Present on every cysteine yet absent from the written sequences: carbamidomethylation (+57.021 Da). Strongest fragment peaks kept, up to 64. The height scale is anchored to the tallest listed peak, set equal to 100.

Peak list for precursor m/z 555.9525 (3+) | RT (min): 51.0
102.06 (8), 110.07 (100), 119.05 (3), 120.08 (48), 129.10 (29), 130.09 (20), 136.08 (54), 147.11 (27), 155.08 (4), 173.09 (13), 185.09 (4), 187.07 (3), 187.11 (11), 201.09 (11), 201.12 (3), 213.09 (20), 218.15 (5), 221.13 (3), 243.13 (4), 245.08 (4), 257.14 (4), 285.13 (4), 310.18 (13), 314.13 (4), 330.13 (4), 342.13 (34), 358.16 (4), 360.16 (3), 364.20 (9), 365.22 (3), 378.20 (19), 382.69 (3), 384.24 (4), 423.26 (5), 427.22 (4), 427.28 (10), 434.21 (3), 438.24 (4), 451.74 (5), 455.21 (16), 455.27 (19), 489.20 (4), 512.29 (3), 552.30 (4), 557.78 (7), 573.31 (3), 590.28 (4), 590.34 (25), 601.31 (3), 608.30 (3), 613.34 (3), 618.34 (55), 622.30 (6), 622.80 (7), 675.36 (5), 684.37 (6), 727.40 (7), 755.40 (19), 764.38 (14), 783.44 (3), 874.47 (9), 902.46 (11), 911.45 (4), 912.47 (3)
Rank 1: RINAYHFPDELYK (prob. 0.99)
Modified residues: none | Explained intensity: 85% | Bonds covered: 9 of 12 | Source protein: Ufm1-specific protease 2 (Ufsp2, Q99K23) | Taxon: Mus musculus | Neutral mass: 1664.836 Da | Residues the ladder does not order: R1-N3, P8-D9
Ion assignments: immonium E = 102.06; immonium H = 110.07; immonium F = 120.08; y1-H2O = 129.10; y1-NH3 = 130.09; immonium Y = 136.08; y1 = 147.11; int PD-CO = 185.09; int PD = 213.09; int EL = 243.13; int DE = 245.08; int HF-CO = 257.14; int HF = 285.13; y2 = 310.18; int PDE = 342.13; int DEL = 358.16; int FPD = 360.16; b6++ = 378.20; y6++ = 382.69; b3 = 384.24; y3 = 423.26; a4 = 427.28; b4-NH3 = 438.24; b7++ = 451.74; int PDEL = 455.21; b4 = 455.27; int FPDE = 489.20; y4 = 552.30; b9++ = 557.78; a5 = 590.34; b5-NH3 = 601.31; b5 = 618.34; b10++ = 622.30; b10++ iso1 = 622.80; a6 = 727.40; b6 = 755.40; y6 = 764.38; a7 = 874.47; b7 = 902.46; y7 = 911.45
Further peaks fit a co-eluting peptide: AEEVATFFAK (2+), giving b2 = 201.09; y2 = 218.15; b3 = 330.13; y3 = 365.22; y4 = 512.29; y5 = 613.34; y6 = 684.37; y7 = 783.44

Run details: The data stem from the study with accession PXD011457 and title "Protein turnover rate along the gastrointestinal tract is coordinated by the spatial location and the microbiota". Sample from Mus musculus. Epithelial cells were lysed in boiling SDS buffer, digested with LysC by FASP and fractionated by SAX into pH fractions. Mucus samples were prepared by FASP with guanidinium chloride. Analysis was by nanoLC-MS/MS on a Q Exactive. The sample: fraction: SAX fraction pH 3. Fragmentation = HCD.